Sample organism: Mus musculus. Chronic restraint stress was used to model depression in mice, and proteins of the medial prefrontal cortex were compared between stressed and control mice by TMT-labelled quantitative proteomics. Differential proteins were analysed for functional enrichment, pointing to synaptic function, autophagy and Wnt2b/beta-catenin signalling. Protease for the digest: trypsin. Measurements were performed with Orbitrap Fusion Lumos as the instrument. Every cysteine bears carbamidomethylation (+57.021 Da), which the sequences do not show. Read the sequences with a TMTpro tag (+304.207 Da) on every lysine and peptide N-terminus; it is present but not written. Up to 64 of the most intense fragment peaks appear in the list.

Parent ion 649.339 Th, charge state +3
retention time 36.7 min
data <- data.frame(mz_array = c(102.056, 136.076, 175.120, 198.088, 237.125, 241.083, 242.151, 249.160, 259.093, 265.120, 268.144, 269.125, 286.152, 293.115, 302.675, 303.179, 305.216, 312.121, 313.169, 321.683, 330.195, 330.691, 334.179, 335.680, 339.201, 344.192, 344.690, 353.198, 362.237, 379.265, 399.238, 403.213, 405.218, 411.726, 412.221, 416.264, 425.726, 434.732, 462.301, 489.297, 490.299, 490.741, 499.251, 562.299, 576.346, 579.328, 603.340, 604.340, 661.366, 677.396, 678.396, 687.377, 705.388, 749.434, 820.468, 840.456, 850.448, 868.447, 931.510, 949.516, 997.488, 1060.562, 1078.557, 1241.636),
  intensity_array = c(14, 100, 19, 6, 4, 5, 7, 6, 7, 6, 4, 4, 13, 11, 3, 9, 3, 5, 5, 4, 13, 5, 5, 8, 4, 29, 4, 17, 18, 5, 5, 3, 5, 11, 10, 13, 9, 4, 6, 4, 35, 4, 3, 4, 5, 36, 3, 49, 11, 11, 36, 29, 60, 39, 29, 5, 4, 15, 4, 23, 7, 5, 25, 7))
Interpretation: GQNTYEEAAVYIQR
Assignment confidence: 99%
Formula: C79[13C]7H133N21[15N]2O28; Monoisotopic mass: 1944.9866 Da; Bonds covered: 13 of 13; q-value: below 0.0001; Protein: Guanine nucleotide-binding protein G(z) subunit alpha (Gnaz, O70443); Location: 293-306; Protein's organism: Mus musculus; Neutral mass: 1944.995 Da; Order not fixed by the main ion series: none
Annotated peaks: 102.056 imm(E) | 136.076 imm(Y) | 175.120 y1 | 237.125 int. TY-CO | 241.083 int. EE-H2O | 242.151 int. IQ | 259.093 int. EE | 265.120 int. TY | 286.152 y2-NH3 | 293.115 int. YE | 303.179 y2 | 305.216 intact tag | 334.179 int. AVY | 362.237 b1 | 399.238 y3-NH3 | 405.218 int. YIQ | 416.264 y3 | 462.301 a2 | 490.299 b2 | 562.299 y4-NH3 | 576.346 a3 | 579.328 y4 | 604.340 b3 | 661.366 y5-NH3 | 677.396 a4 | 678.396 y5 | 687.377 b4-H2O | 705.388 b4 | 749.434 y6 | 820.468 y7 | 840.456 a5 | 850.448 b5-H2O | 868.447 b5 | 931.510 y8-H2O | 949.516 y8 | 997.488 b6 | 1078.557 y9